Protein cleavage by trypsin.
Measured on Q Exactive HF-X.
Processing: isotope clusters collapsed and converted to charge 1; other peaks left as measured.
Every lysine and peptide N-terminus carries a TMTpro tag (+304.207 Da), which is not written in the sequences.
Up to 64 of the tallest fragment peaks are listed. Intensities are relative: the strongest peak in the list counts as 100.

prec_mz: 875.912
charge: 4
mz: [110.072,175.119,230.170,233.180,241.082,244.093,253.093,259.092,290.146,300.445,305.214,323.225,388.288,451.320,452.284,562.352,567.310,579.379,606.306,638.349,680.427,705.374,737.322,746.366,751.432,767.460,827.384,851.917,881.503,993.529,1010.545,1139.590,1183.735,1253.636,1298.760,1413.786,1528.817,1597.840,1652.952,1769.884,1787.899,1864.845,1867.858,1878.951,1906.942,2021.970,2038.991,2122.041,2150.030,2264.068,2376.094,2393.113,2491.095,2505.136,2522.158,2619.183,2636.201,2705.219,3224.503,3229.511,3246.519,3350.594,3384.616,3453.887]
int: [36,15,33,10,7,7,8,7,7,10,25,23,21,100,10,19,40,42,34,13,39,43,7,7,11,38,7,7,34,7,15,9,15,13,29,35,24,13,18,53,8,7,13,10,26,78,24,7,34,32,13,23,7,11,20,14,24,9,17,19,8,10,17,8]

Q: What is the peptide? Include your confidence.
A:
  FDALKDDDS[Phospho]GDHDQNEENSTQK - 99%

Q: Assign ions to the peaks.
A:
m/z 110.072: Imm-H
m/z 241.082: internal-EE-H2O
m/z 244.093: internal-DQ
m/z 253.093: internal-DH
m/z 259.092: internal-EE
m/z 305.214: whole tag
m/z 451.320: y1+
m/z 452.284: b1+
m/z 562.352: y2-NH3+
m/z 567.310: b2+
m/z 579.379: y2+
m/z 638.349: b3+
m/z 680.427: y3+
m/z 751.432: b4+
m/z 767.460: y4+
m/z 881.503: y5+
m/z 1010.545: y6+
m/z 1139.590: y7+
m/z 1183.735: b5+
m/z 1253.636: y8+
m/z 1298.760: b6+
m/z 1413.786: b7+
m/z 1528.817: b8+
m/z 1597.840: b9-H3PO4+
m/z 1769.884: b11-H3PO4+
m/z 1867.858: b11+
m/z 1906.942: b12-H3PO4+
m/z 2021.970: b13-H3PO4+
m/z 2150.030: b14-H3PO4+
m/z 2264.068: b15-H3PO4+
m/z 2393.113: b16-H3PO4+
m/z 2491.095: b16+
m/z 2522.158: b17-H3PO4+
m/z 2636.201: b18-H3PO4+